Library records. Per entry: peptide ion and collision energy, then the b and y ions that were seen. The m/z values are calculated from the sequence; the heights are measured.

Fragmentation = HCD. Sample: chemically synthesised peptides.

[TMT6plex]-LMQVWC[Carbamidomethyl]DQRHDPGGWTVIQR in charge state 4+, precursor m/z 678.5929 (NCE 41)
175.1190   0.470 [y1], 258.1686   0.020 [y4^2+],
303.1775   0.150 [y2], 343.2543   0.450 [b1],
416.2616   0.350 [y3], 474.2948   0.600 [b2],
507.2800   0.030 [y9^2+], 515.3300   0.290 [y4],
602.3533   1.000 [b3], 616.3777   0.490 [y5],
701.4218   0.400 [b4], 711.3735   0.020 [y12^2+],
723.8628   0.060 [b9^2+], 775.4028   0.070 [y13^2+],
802.4570   0.090 [y6], 849.9058   0.240 [b11^2+],
859.4785   0.120 [y7], 887.5010   0.050 [b5],
912.9316   0.040 [y15^2+], 916.4999   0.160 [y8],
955.4536   0.030 [b14^2+], 1013.5527   0.400 [y9],
1162.5586   0.070 [b7]

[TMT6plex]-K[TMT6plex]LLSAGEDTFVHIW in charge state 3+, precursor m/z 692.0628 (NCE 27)
205.0972   0.052 [y1], 318.1812   0.121 [y2],
350.7597   0.034 [b2^2+], 407.3018   0.069 [b3^2+],
450.8178   0.017 [b4^2+], 455.2401   0.155 [y3],
486.3363   0.017 [b5^2+], 554.3085   0.017 [y4],
579.3683   0.034 [b7^2+], 636.8818   0.172 [b8^2+],
687.4056   0.207 [b9^2+], 760.9399   0.465 [b10^2+],
802.4246   0.017 [y6], 810.4741   1.000 [b11^2+],
879.0035   0.103 [b12^2+]

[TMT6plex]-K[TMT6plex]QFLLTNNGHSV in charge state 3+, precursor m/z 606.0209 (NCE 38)
118.0863   0.090 [y1], 205.1183   0.080 [y2],
294.2177   0.140 [b1^2+], 342.1772   0.130 [y3],
358.2470   0.170 [b2^2+], 431.7812   0.520 [b3^2+],
488.3232   0.780 [b4^2+], 544.8652   0.730 [b5^2+],
587.4281   0.110 [b1], 595.3891   0.570 [b6^2+],
652.4105   0.760 [b7^2+], 709.4320   0.660 [b8^2+],
737.9427   1.000 [b9^2+], 862.5551   0.040 [b3],
975.6392   0.080 [b4], 1088.7233   0.080 [b5],
1189.7709   0.040 [b6]

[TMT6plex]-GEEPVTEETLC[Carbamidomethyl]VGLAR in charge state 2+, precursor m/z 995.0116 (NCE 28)
175.1190   0.250 [y1], 246.1561   0.040 [y2],
287.1917   0.100 [b1], 359.2401   0.020 [y3],
416.2343   0.380 [b2], 515.3300   0.050 [y5],
545.2769   1.000 [b3], 642.3297   0.060 [b4],
675.3607   0.060 [y6], 722.8768   0.020 [y13^2+],
741.3980   0.190 [b5], 788.4447   0.040 [y7],
842.4457   0.080 [b6], 889.4924   0.130 [y8],
971.4883   0.120 [b7], 1018.5350   0.100 [y9],
1100.5309   0.080 [b8], 1147.5776   0.040 [y10],
1201.5786   0.030 [b9], 1248.6252   0.070 [y11],
1314.6626   0.040 [b10], 1347.6937   0.010 [y12],
1444.7465   0.200 [y13], 1474.6932   0.010 [b11],
1573.7891   0.050 [y14], 1814.9043   0.020 [b15]

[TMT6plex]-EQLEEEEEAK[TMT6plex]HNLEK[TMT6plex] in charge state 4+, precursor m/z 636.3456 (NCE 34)
359.2128   0.100 [b1], 376.2757   0.680 [y1],
433.2713   0.100 [y7^3+], 435.2558   0.290 [y5^2+],
476.2855   0.110 [y8^3+], 487.2714   0.470 [b2],
505.3183   0.700 [y2], 519.2997   0.100 [y9^3+],
562.3138   0.100 [y10^3+], 600.3555   0.620 [b3],
604.3123   0.530 [b11^3+], 605.3281   0.160 [y11^3+],
613.8847   0.280 [y6^2+], 618.4024   0.580 [y3],
642.3266   1.000 [b12^3+], 648.3422   0.060 [y12^3+],
649.4033   0.400 [y7^2+], 680.0213   0.230 [b13^3+],
713.9246   0.340 [y8^2+], 729.3980   0.520 [b4],
732.4453   0.510 [y4], 778.4459   0.270 [y9^2+],
837.4354   0.670 [b10^2+], 842.9672   0.250 [y10^2+],
858.4406   0.310 [b5], 869.5042   0.190 [y5],
905.9648   0.200 [b11^2+], 907.4885   0.160 [y11^2+],
987.4832   0.230 [b6], 1116.5258   0.140 [b7],
1245.5684   0.070 [b8]

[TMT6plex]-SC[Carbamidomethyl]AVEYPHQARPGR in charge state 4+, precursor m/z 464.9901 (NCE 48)
175.1190   0.200 [y1], 232.1404   0.020 [y2],
274.4878   0.030 [y7^3+], 278.6693   0.020 [y5^2+],
317.2022   0.310 [b1], 329.1932   0.260 [y3],
342.6986   0.090 [y6^2+], 411.2281   0.310 [y7^2+],
459.7545   0.370 [y8^2+], 477.2329   1.000 [b2],
541.2861   0.050 [y9^2+], 548.2700   0.730 [b3],
556.3314   0.040 [y5], 605.8074   0.030 [y10^2+],
647.3384   0.220 [b4], 684.3900   0.050 [y6],
776.3810   0.090 [b5], 821.4489   0.020 [y7]

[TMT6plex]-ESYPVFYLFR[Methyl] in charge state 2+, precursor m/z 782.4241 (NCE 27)
189.1346   0.870 [y1], 359.2128   0.910 [b1],
446.2448   0.480 [b2], 609.3082   1.000 [b3],
759.4188   0.210 [y5], 805.4293   0.440 [b5],
952.4977   0.350 [b6], 955.5400   0.730 [y7],
1115.5610   0.250 [b7], 1118.6033   0.180 [y8],
1205.6354   0.420 [y9], 1228.6451   0.240 [b8],
1375.7135   0.390 [b9]

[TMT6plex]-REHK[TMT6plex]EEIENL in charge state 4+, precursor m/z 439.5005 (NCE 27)
132.1019   0.060 [y1], 246.1448   0.020 [y2],
380.2293   0.030 [b5^3+], 423.2435   0.380 [b6^3+],
460.9382   0.430 [b7^3+], 503.9524   0.680 [b8^3+],
541.9667   1.000 [b9^3+], 755.4249   0.010 [b8^2+]

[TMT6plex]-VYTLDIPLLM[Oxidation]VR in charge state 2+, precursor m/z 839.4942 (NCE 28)
175.1190   0.100 [y1], 329.2386   0.500 [b1],
492.3019   0.200 [b2], 593.3496   0.100 [b3],
706.4337   0.100 [b4], 744.4437   0.200 [y6],
821.4606   1.000 [b5], 857.5277   0.500 [y7],
934.5447   0.400 [b6], 972.5547   0.100 [y8],
1349.7498   0.200 [y11]

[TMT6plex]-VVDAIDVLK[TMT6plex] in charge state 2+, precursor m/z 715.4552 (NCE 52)
329.2386   0.910 [b1], 376.2757   0.370 [y1],
428.3070   0.210 [b2], 489.3598   0.150 [y2],
543.3340   1.000 [b3], 588.4282   0.090 [y3],
614.3711   0.220 [b4], 703.4551   0.030 [y4],
727.4551   0.050 [b5], 842.4821   0.180 [b6]

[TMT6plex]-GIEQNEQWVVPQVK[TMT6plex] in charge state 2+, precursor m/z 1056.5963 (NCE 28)
287.1917   0.010 [b1], 376.2757   0.140 [y1],
400.2757   0.040 [b2], 475.3441   0.060 [y2],
529.3184   0.060 [b3], 603.4027   0.020 [y3],
657.3769   0.060 [b4], 700.4555   1.000 [y4],
771.4199   0.040 [b5], 799.5239   0.200 [y5],
898.5923   0.090 [y6], 900.4624   0.080 [b6],
1028.5210   0.120 [b7], 1084.6716   0.060 [y7],
1212.7302   0.040 [y8], 1214.6003   0.120 [b8],
1313.6687   0.220 [b9], 1412.7372   0.520 [b10]

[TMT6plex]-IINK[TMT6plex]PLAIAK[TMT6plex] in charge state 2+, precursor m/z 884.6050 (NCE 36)
343.2543   0.500 [b1], 376.2757   0.560 [y1],
447.3128   0.370 [y2], 456.3383   0.270 [b2],
560.3969   0.190 [y3], 569.3916   0.060 [b6^2+],
570.3813   0.200 [b3], 599.9180   0.080 [y7^2+],
604.9102   0.150 [b7^2+], 631.4340   0.190 [y4],
656.9395   0.110 [y8^2+], 661.4522   0.140 [b8^2+],
696.9708   0.090 [b9^2+], 713.4815   0.260 [y9^2+],
744.5181   0.050 [y5], 841.5709   1.000 [y6],
927.6392   0.580 [b4], 1137.7760   0.160 [b6],
1198.8287   0.130 [y7], 1208.8131   0.230 [b7],
1312.8717   0.210 [y8], 1321.8972   0.200 [b8],
1392.9343   0.100 [b9], 1425.9557   0.130 [y9]

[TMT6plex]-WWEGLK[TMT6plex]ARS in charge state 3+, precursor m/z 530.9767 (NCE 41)
416.2495   1.000 [b1], 430.7794   0.746 [y6^2+],
495.3007   0.182 [y7^2+], 588.3403   0.473 [y8^2+],
602.3289   0.854 [b2], 629.8711   0.491 [b6^2+],
665.3896   0.527 [b7^2+], 731.3714   0.655 [b3],
788.3929   0.945 [b4], 860.5515   0.309 [y6],
901.4769   0.218 [b5], 989.5941   0.382 [y7],
1175.6735   0.527 [y8]

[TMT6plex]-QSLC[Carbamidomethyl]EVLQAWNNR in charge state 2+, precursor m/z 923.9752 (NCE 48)
175.1190   0.440 [y1], 289.1619   0.090 [y2],
358.2288   1.000 [b1], 403.2048   0.040 [y3],
445.2608   0.800 [b2], 558.3448   0.540 [b3],
589.2841   0.090 [y4], 660.3212   0.050 [y5],
718.3755   0.490 [b4], 788.3798   0.030 [y6],
847.4181   0.800 [b5], 901.4639   0.040 [y7],
946.4865   0.190 [b6], 1000.5323   0.030 [y8],
1059.5706   0.040 [b7]